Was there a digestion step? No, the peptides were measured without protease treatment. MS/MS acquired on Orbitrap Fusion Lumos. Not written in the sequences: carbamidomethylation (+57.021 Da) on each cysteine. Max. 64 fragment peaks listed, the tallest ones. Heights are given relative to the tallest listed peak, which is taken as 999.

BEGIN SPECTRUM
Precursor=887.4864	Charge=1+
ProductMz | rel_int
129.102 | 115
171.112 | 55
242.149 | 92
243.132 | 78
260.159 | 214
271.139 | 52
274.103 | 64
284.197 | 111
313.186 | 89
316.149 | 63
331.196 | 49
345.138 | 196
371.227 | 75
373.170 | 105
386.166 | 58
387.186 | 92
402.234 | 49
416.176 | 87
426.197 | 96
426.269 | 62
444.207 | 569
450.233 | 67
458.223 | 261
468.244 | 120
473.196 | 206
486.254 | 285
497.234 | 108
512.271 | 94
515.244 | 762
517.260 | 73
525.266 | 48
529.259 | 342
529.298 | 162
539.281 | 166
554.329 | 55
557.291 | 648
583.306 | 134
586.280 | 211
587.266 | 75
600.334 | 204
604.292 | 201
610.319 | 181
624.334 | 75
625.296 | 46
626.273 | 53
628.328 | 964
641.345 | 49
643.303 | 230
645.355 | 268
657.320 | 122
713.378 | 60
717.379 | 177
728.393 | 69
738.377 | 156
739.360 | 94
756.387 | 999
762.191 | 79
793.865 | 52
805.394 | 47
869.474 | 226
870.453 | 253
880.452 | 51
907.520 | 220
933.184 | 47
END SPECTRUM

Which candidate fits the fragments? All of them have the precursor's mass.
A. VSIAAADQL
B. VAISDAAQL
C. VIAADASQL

B, VAISDAAQL. Series b and y, matched ions: 5 for A, 13 for B and 5 for C.

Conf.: 0.99
Peak identities: b2+ at 171.112; y2-H2O+ at 242.149; y2+ at 260.159; AAQ internal at 271.139; SDA internal at 274.103; b3+ at 284.197; y3-H2O+ at 313.186; ISD internal at 316.149; y3+ at 331.196; SDAA internal at 345.138; b4+ at 371.227; DAAQ internal at 386.166; AISD internal at 387.186; y4+ at 402.234; b5-H2O+ at 468.244; b5+ at 486.254; y5+ at 517.260; a6+ at 529.298; b6-H2O+ at 539.281; b6+ at 557.291; y6-H2O+ at 586.280; y6-NH3+ at 587.266; a7+ at 600.334; y6+ at 604.292; b7-H2O+ at 610.319; b7+ at 628.328; y7+ at 717.379; a8+ at 728.393; b8-H2O+ at 738.377; b8-NH3+ at 739.360; b8+ at 756.387; precursor-H2O+ at 869.474; precursor-NH3+ at 870.453